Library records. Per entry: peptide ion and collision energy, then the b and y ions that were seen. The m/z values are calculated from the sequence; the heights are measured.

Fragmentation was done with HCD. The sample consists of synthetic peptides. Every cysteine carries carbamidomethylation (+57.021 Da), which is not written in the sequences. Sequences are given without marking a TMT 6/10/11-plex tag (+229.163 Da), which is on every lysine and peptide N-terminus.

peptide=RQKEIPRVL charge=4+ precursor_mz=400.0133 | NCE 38
132.1019   8 (y1)
193.6393   11 (b1^2+)
231.1703   6 (y2)
242.6657   3 (y4^2+)
257.6686   3 (b2^2+)
291.2008   4 (b3^3+)
334.2150   71 (b4^3+)
371.9097   20 (b5^3+)
386.2713   18 (b1)
387.2714   9 (y3)
404.2606   12 (b6^3+)
404.5940   9 (y8^3+)
456.2943   5 (b7^3+)
484.3242   100 (y4)
500.8188   14 (b4^2+)
514.3299   7 (b2)
542.3580   3 (y7^2+)
557.3608   5 (b5^2+)
597.4083   20 (y5)
605.8873   7 (b6^2+)
606.3873   9 (y8^2+)
726.4509   8 (y6)

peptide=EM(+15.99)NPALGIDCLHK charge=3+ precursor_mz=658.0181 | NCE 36
257.1710   43 (y2^2+)
313.7130   9 (y3^2+)
359.2128   4 (b1)
376.2757   80 (y1)
393.7283   15 (y4^2+)
451.2418   22 (y5^2+)
506.2482   7 (b2)
507.7838   5 (y6^2+)
513.3347   100 (y2)
536.2946   19 (y7^2+)
592.8366   6 (y8^2+)
620.2911   62 (b3)
626.4187   23 (y3)
676.8815   7 (y10^2+)
786.4493   23 (y4)
788.3810   36 (b5)
901.4763   60 (y5)
958.4865   34 (b7)
1014.5604   8 (y6)
1071.5818   30 (y7)
1184.6659   10 (y8)
1186.5975   12 (b9)
1255.7030   6 (y9)
1346.6282   6 (b10)

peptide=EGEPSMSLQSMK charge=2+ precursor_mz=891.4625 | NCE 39
359.2128   40 (b1)
376.2757   52 (y1)
416.2343   33 (b2)
507.3162   22 (y2)
545.2769   100 (b3)
594.3483   43 (y3)
642.3297   8 (b4)
722.4068   23 (y4)
729.3616   18 (b5)
835.4909   11 (y5)
860.4022   16 (b6)
922.5229   20 (y6)
947.4341   23 (b7)
1053.5634   7 (y7)
1060.5182   12 (b8)
1140.5955   3 (y8)
1188.5768   14 (b9)
1237.6482   46 (y9)
1406.6493   4 (b11)
1423.7123   8 (y11)

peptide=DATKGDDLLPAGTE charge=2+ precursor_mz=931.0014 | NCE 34
148.0604   5 (y1)
249.1081   3 (y2)
306.1296   3 (y3)
345.1971   7 (b1)
377.1667   2 (y4)
416.2343   2 (b2)
474.2195   28 (y5)
517.2819   2 (b3)
581.3112   100 (b7^2+)
587.3035   2 (y6)
637.8533   40 (b8^2+)
694.3953   35 (b9^2+)
742.9217   3 (b10^2+)
778.4402   4 (b11^2+)
806.9510   2 (b12^2+)
874.5399   1 (b4)
1046.5883   3 (b6)
1161.6152   12 (b7)
1274.6992   7 (b8)
1387.7833   6 (b9)

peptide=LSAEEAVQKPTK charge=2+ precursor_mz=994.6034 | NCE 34
343.2543   37 (b1)
376.2757   32 (y1)
430.2863   30 (b2)
477.3234   4 (y2)
501.3234   15 (b3)
574.3762   100 (y3)
579.8842   4 (y6^2+)
615.4027   7 (y7^2+)
630.3660   32 (b4)
707.9189   19 (b9^2+)
759.4086   44 (b5)
806.9692   5 (b11^2+)
823.4799   7 (y11^2+)
830.4457   54 (b6)
929.5141   32 (b7)
931.6341   33 (y4)
1057.5728   35 (b8)
1059.6926   19 (y5)
1158.7611   13 (y6)
1229.7982   16 (y7)
1358.8408   9 (y8)
1414.8306   30 (b9)
1487.8834   7 (y9)
1558.9205   6 (y10)
1645.9525   12 (y11)

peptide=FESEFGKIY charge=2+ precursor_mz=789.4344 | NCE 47
182.0812   1 (y1)
377.2386   77 (b1)
506.2812   100 (b2)
593.3132   63 (b3)
642.3555   2 (b7^2+)
652.4232   7 (y3)
709.4446   14 (y4)
722.3558   86 (b4)
856.5130   8 (y5)
869.4243   23 (b5)
926.4457   21 (b6)
1072.5876   3 (y7)

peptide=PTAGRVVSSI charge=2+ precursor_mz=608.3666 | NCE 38
132.1019   28 (y1)
219.1339   66 (y2)
306.1660   22 (y3)
327.2230   5 (b1)
356.7188   100 (b5^2+)
405.2344   5 (y4)
406.2530   23 (b6^2+)
428.2707   40 (b2)
455.7872   45 (b7^2+)
499.3078   83 (b3)
542.8193   80 (b9^2+)
556.3292   15 (b4)
717.4254   26 (y7)
788.4625   32 (y8)
889.5101   32 (y9)

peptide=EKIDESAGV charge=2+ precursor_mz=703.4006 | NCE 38
118.0863   2 (y1)
175.1077   7 (y2)
246.1448   2 (y3)
359.2128   6 (b1)
472.7945   100 (b4^2+)
537.3158   35 (b5^2+)
580.8318   51 (b6^2+)
616.3503   29 (b7^2+)
644.8611   25 (b8^2+)
716.4707   2 (b2)
944.5817   3 (b4)
1047.5884   3 (y8)
1073.6243   2 (b5)
1160.6564   1 (b6)

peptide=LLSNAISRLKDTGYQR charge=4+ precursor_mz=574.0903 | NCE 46
175.1190   84 (y1)
303.1775   8 (y2)
343.2543   78 (b1)
456.3383   53 (b2)
466.2408   4 (y3)
523.2623   16 (y4)
542.8375   6 (b8^2+)
543.3704   43 (b3)
548.8011   5 (y7^2+)
557.3503   20 (b11^3+)
591.0329   2 (b12^3+)
605.3431   9 (y8^2+)
610.0400   6 (b13^3+)
613.3409   3 (y14^3+)
624.3100   100 (y5)
651.0356   4 (y15^3+)
657.4133   75 (b4)
664.3945   7 (b14^3+)
707.0807   3 (b15^3+)
726.9097   3 (y10^2+)
728.4504   39 (b5)
739.3369   14 (y6)
783.4517   3 (y11^2+)
818.9703   4 (y12^2+)
835.5219   3 (b11^2+)
875.9917   5 (y13^2+)
919.5078   13 (y14^2+)
928.5665   3 (b7)
976.0497   7 (y15^2+)

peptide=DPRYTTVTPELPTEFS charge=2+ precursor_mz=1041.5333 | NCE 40
106.0499   4 (y1)
253.1183   14 (y2)
345.1971   100 (b1)
382.1609   2 (y3)
580.2613   9 (y5)
582.3165   15 (b8^2+)
598.3510   1 (b3)
630.8429   4 (b9^2+)
693.3454   1 (y6)
695.3642   40 (b10^2+)
751.9062   8 (b11^2+)
915.4778   1 (b14^2+)
963.5097   1 (b6)
1062.5781   2 (b7)
1163.6259   3 (b8)
1389.7212   6 (b10)
1502.8052   2 (b11)
1737.8694   3 (y15)

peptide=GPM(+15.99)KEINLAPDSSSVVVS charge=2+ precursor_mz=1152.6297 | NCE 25
287.1917   1 (b1)
714.9179   22 (b9^2+)
820.9578   27 (b11^2+)
864.4738   4 (b12^2+)
876.4309   17 (y9)
907.9897   8 (b13^2+)
947.4680   6 (y10)
951.5058   20 (b14^2+)
1001.0400   58 (b15^2+)
1017.5803   2 (b5)
1050.5742   100 (b16^2+)
1100.1084   86 (b17^2+)
1130.6644   5 (b6)
1174.5950   1 (y12)
1244.7073   2 (b7)
1357.7914   5 (b8)
1428.8285   13 (b9)